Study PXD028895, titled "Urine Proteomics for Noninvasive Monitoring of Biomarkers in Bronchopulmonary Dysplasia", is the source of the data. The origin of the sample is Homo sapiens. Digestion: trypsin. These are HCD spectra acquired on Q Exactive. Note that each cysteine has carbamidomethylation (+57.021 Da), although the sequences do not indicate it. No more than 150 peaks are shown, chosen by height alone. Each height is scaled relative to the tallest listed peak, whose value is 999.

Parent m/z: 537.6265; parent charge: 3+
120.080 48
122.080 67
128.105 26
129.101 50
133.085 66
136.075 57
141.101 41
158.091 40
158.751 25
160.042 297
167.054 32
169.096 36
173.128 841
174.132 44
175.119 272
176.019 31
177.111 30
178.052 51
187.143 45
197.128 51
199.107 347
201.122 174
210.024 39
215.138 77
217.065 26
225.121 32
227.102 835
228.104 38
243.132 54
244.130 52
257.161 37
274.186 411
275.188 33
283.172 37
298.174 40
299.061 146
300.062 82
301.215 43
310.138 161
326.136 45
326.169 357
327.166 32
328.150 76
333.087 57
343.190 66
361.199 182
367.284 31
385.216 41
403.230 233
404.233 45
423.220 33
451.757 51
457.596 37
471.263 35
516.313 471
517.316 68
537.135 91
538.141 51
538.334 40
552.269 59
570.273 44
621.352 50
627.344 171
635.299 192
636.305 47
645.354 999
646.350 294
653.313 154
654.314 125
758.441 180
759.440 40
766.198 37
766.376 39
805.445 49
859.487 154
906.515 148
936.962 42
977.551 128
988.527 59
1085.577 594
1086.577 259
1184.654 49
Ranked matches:
#1 SLPEVPETIELEVR: 99%
Mods: none
Chemical formula: C71H119N17O25
Calculated mass: 1609.8563 Da
Error: +0.8 ppm
Share of listed intensity explained: 72%
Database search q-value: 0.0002
Protein match: Basement membrane-specific heparan sulfate proteoglycan core protein (HSPG2, P98160)
Protein positions: 4222-4235
Species: Homo sapiens
Residues whose order the peaks leave open: S1-L2
Peak labels:
y1-NH3 158.091
a2 173.128
a2+i 174.132
y1 175.119
internal-TI-CO 187.143
internal-VP 197.128
internal-PE-CO 199.107
b2 201.122
internal-TI 215.138
internal-IE-H2O 225.121
internal-PE 227.102
internal-PE+i 228.104
internal-IE 243.132
y2-NH3 257.161
y2 274.186
y2+i 275.188
b3 298.174
internal-PET-H2O 310.138
internal-PEV 326.169
internal-PET 328.150
y3-H2O 385.216
y3 403.230
y3+i 404.233
internal-PEVP 423.220
y4 516.313
y4+i 517.316
internal-PEVPE 552.269
internal-PETIE 570.273
y5-H2O 627.344
y5 645.354
internal-PEVPET 653.313
internal-PEVPET+i 654.314
y6 758.441
y6+i 759.440
y7 859.487
y8 988.527
y9 1085.577
y9+i 1086.577
y10 1184.654